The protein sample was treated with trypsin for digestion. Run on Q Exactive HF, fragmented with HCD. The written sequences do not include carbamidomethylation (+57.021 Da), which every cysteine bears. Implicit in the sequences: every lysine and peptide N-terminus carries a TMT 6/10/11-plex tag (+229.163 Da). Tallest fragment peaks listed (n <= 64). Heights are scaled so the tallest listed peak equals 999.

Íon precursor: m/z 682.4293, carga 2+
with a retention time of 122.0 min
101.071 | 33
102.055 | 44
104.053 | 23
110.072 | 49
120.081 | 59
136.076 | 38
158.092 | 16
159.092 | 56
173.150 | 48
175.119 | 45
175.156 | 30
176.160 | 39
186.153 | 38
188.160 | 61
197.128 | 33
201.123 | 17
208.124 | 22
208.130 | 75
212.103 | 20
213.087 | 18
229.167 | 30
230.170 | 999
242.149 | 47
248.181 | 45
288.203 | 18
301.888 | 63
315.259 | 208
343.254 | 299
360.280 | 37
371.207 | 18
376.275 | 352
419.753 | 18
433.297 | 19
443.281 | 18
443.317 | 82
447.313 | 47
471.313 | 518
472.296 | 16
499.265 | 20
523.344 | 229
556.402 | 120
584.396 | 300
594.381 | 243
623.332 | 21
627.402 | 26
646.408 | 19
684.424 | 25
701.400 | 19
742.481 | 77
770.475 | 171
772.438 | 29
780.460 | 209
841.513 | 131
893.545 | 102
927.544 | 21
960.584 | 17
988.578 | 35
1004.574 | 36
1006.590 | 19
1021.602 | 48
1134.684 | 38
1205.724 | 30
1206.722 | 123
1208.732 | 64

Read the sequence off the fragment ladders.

Since the precursor at m/z 682.4293 has charge 2+, its neutral mass is 1362.844 Da.

y ladder, starting at 19.018 for water plus a proton, read from the C-terminus:
y1 376.275: +357.257 = K(+229.16)
y2 523.344: +147.069 = F
y3 594.381: +71.037 = A
y4 780.460: +186.079 = W
y5 893.545: +113.085 = L/I
y6 1021.602: +128.057 = Q
Spacing between the final y ion and MH+: 342.25 = L/I with the terminal +229.16

The b-ion series, read from the N-terminus, with a start of 1.007 (one proton):
b1 343.254: +342.247 = L/I with the terminal +229.16
b2 471.313: +128.059 = Q
b3 584.396: +113.083 = L/I
b4 770.475: +186.079 = W
b5 841.513: +71.038 = A
b6 988.578: +147.065 = F
MH+ - H2O - last b ion: 357.26 = K(+229.16)

The peptide LQLWAFK is the match, with a theoretical mass of 1362.843 Da. The steps do not tell L from I, so the letters chosen there are not shown by the ladders.

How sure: near certain, 99%
Peak annotations: y1 = 376.275, y2 = 523.344, y3 = 594.381, y4 = 780.460, y5 = 893.545, y6 = 1021.602, b1 = 343.254, b2 = 471.313, b3 = 584.396, b4 = 770.475, b5 = 841.513, b6 = 988.578, y6-NH3 = 1004.574, a1 = 315.259, a2 = 443.317, a3 = 556.402, a4 = 742.481, a6 = 960.584, QL internal = 242.149, LWA internal = 371.207, QLWA internal = 499.265, Q immonium = 101.071, F immonium = 120.081, W immonium = 159.092, tag ion = 230.170